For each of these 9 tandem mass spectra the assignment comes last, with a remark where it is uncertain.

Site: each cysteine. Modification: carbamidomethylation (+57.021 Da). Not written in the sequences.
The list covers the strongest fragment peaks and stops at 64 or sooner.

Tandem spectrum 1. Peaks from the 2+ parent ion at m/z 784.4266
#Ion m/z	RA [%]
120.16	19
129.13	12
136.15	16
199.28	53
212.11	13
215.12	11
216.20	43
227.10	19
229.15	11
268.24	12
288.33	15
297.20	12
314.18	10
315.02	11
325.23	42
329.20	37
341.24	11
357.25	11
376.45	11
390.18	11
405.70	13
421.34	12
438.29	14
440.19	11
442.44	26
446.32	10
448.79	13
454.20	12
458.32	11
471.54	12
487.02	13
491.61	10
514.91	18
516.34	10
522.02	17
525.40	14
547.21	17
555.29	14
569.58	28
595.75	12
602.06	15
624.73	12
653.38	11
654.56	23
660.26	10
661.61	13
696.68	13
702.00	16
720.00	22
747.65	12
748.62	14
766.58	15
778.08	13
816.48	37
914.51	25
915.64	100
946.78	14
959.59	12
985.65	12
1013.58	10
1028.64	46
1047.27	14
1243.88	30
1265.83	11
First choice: LISQIVS[Phospho]SITASLR - fairly confident, 85%; or LISQIVSS[Phospho]ITASLR - doubtful, 10%
Peak annotations (first sequence):
m/z 915.64: y9-H3PO4
m/z 199.28: a2
m/z 1028.64: y10-H3PO4
m/z 816.48: y8-H3PO4
m/z 1243.88: y12-H3PO4
m/z 442.44: b4
m/z 914.51: y8
m/z 654.56: b6
m/z 227.10: b2
m/z 547.21: y5
m/z 288.33: y2
m/z 555.29: b5
m/z 747.65: y7
m/z 357.25: y3-H2O
m/z 1013.58: y9
m/z 660.26: y6
m/z 446.32: y4
m/z 314.18: b3

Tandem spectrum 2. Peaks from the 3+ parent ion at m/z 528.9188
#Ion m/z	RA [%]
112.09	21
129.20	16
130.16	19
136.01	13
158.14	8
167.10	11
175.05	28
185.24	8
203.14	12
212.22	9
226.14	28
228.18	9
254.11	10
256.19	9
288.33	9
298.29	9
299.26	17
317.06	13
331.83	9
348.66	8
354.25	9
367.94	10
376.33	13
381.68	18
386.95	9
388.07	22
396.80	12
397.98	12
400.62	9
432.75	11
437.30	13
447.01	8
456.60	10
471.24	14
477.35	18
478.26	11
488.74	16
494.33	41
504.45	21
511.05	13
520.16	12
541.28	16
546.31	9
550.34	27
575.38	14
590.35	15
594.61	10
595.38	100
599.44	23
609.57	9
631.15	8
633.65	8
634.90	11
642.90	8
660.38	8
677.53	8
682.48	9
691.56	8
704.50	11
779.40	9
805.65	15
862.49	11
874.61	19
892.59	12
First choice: DSNAPKS[Phospho]PLTGYVR - confident, 99%
Peak annotations:
m/z 595.38: y5
m/z 494.33: y4
m/z 175.05: y1 or a2
m/z 599.44: y10++
m/z 388.07: b4
m/z 805.65: y7
m/z 317.06: b3
m/z 136.01: immonium Y
m/z 437.30: y3
m/z 203.14: b2
m/z 634.90: y11++
m/z 256.19: y2-H2O
m/z 779.40: b8-H3PO4
m/z 546.31: b10++
m/z 158.14: y1-NH3
m/z 185.24: b2-H2O
m/z 447.01: b9-H3PO4++
m/z 642.90: y12-H3PO4++

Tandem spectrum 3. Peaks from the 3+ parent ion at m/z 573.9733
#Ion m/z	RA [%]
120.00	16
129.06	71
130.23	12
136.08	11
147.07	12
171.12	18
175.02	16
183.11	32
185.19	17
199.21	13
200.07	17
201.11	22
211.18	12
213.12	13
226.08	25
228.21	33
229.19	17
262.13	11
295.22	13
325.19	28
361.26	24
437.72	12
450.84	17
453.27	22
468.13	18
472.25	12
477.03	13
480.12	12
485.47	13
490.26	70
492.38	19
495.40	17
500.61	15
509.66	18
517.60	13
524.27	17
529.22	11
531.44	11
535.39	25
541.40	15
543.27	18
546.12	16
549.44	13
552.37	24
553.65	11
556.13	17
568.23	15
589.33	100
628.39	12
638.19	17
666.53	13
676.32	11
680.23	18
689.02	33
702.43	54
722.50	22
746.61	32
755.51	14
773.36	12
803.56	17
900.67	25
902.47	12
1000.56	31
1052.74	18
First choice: KVPQVST[Phospho]PTLVEVSR - fairly confident, 85%; or KVPQVS[Phospho]TPTLVEVSR - doubtful, 15%
Peak annotations (first sequence):
m/z 589.33: y5
m/z 490.26: y4
m/z 702.43: y6
m/z 228.21: b2
m/z 746.61: y13++
m/z 325.19: b3
m/z 900.67: y8
m/z 552.37: b5
m/z 361.26: y3
m/z 453.27: b4
m/z 492.38: y9-H3PO4++
m/z 803.56: y7
m/z 175.02: y1
m/z 568.23: p-H2O+++
m/z 517.60: b10-H3PO4++
m/z 295.22: y5++
m/z 211.18: b2-NH3
m/z 773.36: b14++
m/z 472.25: y4-H2O
m/z 262.13: y2

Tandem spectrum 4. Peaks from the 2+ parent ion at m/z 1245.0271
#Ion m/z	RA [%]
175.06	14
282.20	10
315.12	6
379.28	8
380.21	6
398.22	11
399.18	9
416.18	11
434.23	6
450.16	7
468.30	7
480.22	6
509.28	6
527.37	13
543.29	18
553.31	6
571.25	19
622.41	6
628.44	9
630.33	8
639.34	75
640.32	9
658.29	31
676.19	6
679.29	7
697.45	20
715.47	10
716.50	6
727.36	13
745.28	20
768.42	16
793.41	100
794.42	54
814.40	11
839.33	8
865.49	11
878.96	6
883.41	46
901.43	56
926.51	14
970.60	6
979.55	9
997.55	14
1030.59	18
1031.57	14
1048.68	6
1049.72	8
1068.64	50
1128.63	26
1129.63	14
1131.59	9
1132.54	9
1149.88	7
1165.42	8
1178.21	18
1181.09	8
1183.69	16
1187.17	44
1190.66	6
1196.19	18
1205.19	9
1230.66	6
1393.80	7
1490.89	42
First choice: TATCHSSS[Phospho]SPPIDAASAEPYGFR - tentative, 55%; or TATCHSSSS[Phospho]PPIDAASAEPYGFR - doubtful, 30%; or TATCHSS[Phospho]SSPPIDAASAEPYGFR - doubtful, 10%
Peak annotations (first sequence):
m/z 639.34: y5
m/z 901.43: b9-H3PO4
m/z 1068.64: y10
m/z 1490.89: y14
m/z 658.29: b6
m/z 745.28: b7
m/z 697.45: y13++
m/z 571.25: b5
m/z 543.29: a5
m/z 1196.19: p-H3PO4++
m/z 768.42: y6
m/z 1183.69: y11
m/z 175.06: y1
m/z 926.51: y8
m/z 997.55: y9
m/z 727.36: b7-H2O
m/z 814.40: b8-H3PO4
m/z 416.18: b4-H2O
m/z 979.55: y9-H2O or y19-H3PO4++
m/z 379.28: y3
m/z 839.33: y7
m/z 630.33: a6
m/z 1393.80: y13
m/z 622.41: y5-NH3
m/z 434.23: b4
m/z 553.31: b5-H2O

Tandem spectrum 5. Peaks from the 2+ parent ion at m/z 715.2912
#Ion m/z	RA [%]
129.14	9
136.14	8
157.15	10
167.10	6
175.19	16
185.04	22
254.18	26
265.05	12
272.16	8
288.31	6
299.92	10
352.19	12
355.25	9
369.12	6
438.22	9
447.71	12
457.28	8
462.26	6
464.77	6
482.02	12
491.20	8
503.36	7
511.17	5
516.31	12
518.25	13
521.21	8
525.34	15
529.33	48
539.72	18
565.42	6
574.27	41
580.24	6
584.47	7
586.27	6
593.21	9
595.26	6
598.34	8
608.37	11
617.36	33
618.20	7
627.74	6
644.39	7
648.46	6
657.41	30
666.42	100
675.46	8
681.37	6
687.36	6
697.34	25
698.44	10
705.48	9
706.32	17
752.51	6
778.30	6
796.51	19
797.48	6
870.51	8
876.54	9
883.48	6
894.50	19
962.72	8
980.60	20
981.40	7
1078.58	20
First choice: SPS[Phospho]PSPTS[Phospho]PGSLR - fairly confident, 85%; or S[Phospho]PSPSPTS[Phospho]PGSLR - doubtful, 10%
Peak annotations (first sequence):
m/z 666.42: p-H3PO4++
m/z 529.33: y5
m/z 574.27: y11-H3PO4++
m/z 254.18: b3-H3PO4
m/z 185.04: b2
m/z 1078.58: y10
m/z 980.60: y10-H3PO4
m/z 894.50: y8
m/z 796.51: y8-H3PO4
m/z 539.72: y10++
m/z 175.19: y1
m/z 518.25: b5-H2O
m/z 447.71: y8++
m/z 352.19: b3
m/z 157.15: a2 or y1-H2O
m/z 299.92: y6-H3PO4++
m/z 876.54: y8-H2O
m/z 438.22: b5-H3PO4
m/z 491.20: y9++ or y10-H3PO4++
m/z 598.34: y6-H3PO4
m/z 167.10: b2-H2O
m/z 288.31: y2

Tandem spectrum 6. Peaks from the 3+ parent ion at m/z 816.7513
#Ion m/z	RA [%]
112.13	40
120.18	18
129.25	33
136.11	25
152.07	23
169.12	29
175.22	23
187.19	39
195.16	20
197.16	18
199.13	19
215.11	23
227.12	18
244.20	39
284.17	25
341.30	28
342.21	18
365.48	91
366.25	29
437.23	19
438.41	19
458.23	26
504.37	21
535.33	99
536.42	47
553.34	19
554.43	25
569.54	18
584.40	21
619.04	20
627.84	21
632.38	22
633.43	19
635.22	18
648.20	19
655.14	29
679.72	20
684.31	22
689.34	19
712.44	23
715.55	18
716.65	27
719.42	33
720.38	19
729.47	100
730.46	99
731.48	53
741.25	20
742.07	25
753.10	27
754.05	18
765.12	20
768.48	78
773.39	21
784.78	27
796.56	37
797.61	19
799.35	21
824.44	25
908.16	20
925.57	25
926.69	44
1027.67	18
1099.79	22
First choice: no peptide assigned

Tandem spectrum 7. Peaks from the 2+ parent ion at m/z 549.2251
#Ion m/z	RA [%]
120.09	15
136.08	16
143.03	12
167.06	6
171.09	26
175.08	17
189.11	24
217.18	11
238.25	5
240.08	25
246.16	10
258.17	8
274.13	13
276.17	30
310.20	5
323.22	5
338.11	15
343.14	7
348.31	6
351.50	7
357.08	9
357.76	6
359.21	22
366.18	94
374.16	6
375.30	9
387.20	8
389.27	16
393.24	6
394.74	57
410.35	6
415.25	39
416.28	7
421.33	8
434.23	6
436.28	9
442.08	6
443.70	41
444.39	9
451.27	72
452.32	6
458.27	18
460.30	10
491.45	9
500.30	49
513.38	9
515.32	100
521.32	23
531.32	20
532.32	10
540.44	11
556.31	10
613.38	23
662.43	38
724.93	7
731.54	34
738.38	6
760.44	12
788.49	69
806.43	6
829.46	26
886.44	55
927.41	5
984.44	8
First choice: LGS[Phospho]FGS[Phospho]ITR - fairly confident, 90%; or LGS[Phospho]FGSIT[Phospho]R - doubtful, 5%
Peak annotations (first sequence):
m/z 515.32: y5-H3PO4
m/z 886.44: y8-H3PO4
m/z 500.30: p-H3PO4++
m/z 443.70: y8-H3PO4++
m/z 415.25: y7-H3PO4++
m/z 662.43: y6-H3PO4
m/z 276.17: y2
m/z 829.46: y7-H3PO4
m/z 171.09: b2
m/z 240.08: b3-H3PO4
m/z 613.38: y5
m/z 458.27: y4-H3PO4
m/z 175.08: y1
m/z 389.27: y3
m/z 338.11: b3
m/z 120.09: immonium F
m/z 760.44: y6
m/z 143.03: a2
m/z 540.44: p-H2O++
m/z 556.31: y4
m/z 984.44: y8
m/z 387.20: b4-H3PO4
m/z 310.20: a3
m/z 927.41: y7

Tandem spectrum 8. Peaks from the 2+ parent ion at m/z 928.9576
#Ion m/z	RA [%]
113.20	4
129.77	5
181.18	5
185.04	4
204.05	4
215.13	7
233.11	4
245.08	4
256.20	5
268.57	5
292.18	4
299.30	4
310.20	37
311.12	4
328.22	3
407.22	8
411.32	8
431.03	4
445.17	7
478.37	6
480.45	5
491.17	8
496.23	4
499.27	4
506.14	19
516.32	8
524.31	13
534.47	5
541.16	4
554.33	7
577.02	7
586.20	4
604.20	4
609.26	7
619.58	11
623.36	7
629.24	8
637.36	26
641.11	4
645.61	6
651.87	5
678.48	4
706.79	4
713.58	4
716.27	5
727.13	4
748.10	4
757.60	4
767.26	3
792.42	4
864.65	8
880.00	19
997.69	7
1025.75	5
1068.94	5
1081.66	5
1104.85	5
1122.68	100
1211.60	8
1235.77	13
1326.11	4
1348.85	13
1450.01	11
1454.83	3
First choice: T[Phospho]PETLLPFAEAEAFLK - confident, 98%
Peak annotations:
m/z 1122.68: y10
m/z 310.20: b3-H3PO4
m/z 637.36: b6-H3PO4
m/z 880.00: p-H3PO4++
m/z 524.31: b5-H3PO4
m/z 1235.77: y11
m/z 1348.85: y12
m/z 1450.01: y13
m/z 411.32: b4-H3PO4
m/z 407.22: y3
m/z 491.17: b4-H2O
m/z 478.37: y4
m/z 1025.75: y9
m/z 181.18: b2-H3PO4
m/z 1081.66: b10-H3PO4
m/z 678.48: y6

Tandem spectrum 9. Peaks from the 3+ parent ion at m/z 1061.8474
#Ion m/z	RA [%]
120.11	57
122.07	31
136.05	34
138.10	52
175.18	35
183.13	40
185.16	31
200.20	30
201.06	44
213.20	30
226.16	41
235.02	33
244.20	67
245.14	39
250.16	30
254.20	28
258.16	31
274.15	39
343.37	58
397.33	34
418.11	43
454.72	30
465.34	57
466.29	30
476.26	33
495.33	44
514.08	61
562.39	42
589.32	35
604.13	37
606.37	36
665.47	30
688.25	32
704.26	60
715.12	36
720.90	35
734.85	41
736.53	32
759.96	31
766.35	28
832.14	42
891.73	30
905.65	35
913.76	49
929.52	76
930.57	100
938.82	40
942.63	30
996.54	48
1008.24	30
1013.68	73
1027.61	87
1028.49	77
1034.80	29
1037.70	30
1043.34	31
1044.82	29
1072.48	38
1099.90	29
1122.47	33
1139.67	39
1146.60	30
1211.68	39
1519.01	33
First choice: not identified

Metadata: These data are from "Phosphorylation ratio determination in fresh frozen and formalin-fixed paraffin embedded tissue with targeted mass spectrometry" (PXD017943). Material from Homo sapiens was analysed. Mass spectrometer: Orbitrap Fusion Lumos. Fragment masses are of low resolution, good to about 0.5 m/z.